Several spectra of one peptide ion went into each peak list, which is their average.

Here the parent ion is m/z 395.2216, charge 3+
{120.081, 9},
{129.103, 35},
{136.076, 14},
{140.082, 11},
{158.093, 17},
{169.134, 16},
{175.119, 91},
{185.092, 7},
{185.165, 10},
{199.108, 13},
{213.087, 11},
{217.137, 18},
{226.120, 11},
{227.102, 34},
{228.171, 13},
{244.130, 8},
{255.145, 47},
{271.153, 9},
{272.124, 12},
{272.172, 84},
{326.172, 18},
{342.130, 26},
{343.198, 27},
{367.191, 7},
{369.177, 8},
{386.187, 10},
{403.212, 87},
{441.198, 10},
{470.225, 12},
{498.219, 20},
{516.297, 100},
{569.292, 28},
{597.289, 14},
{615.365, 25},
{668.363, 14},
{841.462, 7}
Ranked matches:
1. VKDPEVIMPR, probability 0.99
PTMs: none
Theoretical neutral mass: 1182.6431 Da
Matched intensity: 78%
Bonds covered: 7 of 9
Peaks accounted for: 158.093 y1-17, 175.119 y1, 185.092 int. DP-28, 199.108 int. PE-28, 213.087 int. DP, 227.102 int. PE, 228.171 b2, 244.130 int. KD, 255.145 y2-17, 272.172 y2, 326.172 b3-17, 342.130 int. DPE, 343.198 b3, 386.187 y3-17, 403.212 y3, 441.198 int. DPEV, 470.225 int. KDPE, 516.297 y4, 569.292 b5, 615.365 y5, 668.363 b6, 841.462 y7

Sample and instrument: Taxonomy: Escherichia coli. Fragmentation technique: HCD.